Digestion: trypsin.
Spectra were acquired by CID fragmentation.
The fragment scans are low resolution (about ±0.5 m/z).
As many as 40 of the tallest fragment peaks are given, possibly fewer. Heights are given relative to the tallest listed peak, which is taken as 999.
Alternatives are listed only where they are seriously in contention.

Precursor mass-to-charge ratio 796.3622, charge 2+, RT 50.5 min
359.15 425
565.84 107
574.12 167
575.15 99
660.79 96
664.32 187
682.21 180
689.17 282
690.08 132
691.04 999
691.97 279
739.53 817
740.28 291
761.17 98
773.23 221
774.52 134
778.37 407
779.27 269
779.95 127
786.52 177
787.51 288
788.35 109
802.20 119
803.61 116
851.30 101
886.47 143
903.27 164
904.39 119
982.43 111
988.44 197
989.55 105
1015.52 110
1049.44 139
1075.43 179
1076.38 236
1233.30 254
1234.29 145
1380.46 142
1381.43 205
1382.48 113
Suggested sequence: NEC(cam)LSWLDSQPSR
Confidence: 0.99
Elemental formula: C66H102N20O24S; Intensity explained: 42%; Bonds covered: 7 of 12; Observed mass: 1590.710 Da; Residues the ladder does not order: E2-L4, S9-Q10, P11-R13
Ions assigned:
y3	359.15
y5	574.12
y6	689.17
y6 isotope	690.08
y12++	739.53
b6-NH3	773.23
p-H2O++	787.51
y7	802.20
b7	903.27
b7 isotope	904.39
y8	988.44
y8 isotope	989.55
y9	1075.43
b10	1233.30
b10 isotope	1234.29